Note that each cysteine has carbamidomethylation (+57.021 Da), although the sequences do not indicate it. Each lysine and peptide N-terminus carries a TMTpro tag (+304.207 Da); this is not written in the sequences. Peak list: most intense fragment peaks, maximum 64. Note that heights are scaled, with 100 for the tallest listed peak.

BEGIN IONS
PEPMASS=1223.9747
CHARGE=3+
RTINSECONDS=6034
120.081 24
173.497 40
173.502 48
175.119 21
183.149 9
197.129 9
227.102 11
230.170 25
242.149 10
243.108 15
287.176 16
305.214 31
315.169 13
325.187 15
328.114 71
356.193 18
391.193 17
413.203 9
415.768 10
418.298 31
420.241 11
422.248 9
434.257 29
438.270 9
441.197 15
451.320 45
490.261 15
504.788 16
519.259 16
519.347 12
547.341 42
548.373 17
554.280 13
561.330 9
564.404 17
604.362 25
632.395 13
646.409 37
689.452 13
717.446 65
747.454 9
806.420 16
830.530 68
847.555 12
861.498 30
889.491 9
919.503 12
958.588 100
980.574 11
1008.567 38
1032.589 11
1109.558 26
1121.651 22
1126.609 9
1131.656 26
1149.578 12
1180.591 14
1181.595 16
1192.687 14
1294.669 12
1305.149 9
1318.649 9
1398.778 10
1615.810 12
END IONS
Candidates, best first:
- LEGLIQPDDLINQLTFIM[Oxidation]DANQTYLVSER	0.90
Molecular formula: C156[13C]7H262N38[15N]2O53S
Share of listed intensity explained: 47%
Cleavages seen: 12 of 28
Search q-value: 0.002
Residues whose order the peaks leave open: P7-L10, I11-D19, N21-L25, S27-E28
Annotation: b_6+ = 958.588, internal PDD = 328.114, b_5+ = 830.530, b_4+ = 717.446, b_2+ = 547.341, cleaved tag = 305.214, b_1+ = 418.298, y_9+ = 1109.558, b_3+ = 604.362, F immonium = 120.081, y_1+ = 175.119, internal INQ = 356.193, y_3+ = 391.193, y_10+ isotope = 1181.595, internal PDDL = 441.197, y_4+ = 490.261, y_10+ = 1180.591, internal PDDLI = 554.280, a_4+ = 689.452, a_2+ = 519.347, b_10+ = 1398.778

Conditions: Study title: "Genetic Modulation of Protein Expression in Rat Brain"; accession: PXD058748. Sample organism: Rattus norvegicus. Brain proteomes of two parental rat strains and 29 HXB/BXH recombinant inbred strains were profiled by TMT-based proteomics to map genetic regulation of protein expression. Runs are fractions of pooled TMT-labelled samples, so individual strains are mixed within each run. Digest: trypsin. Instrument and fragmentation method: Orbitrap Fusion, HCD.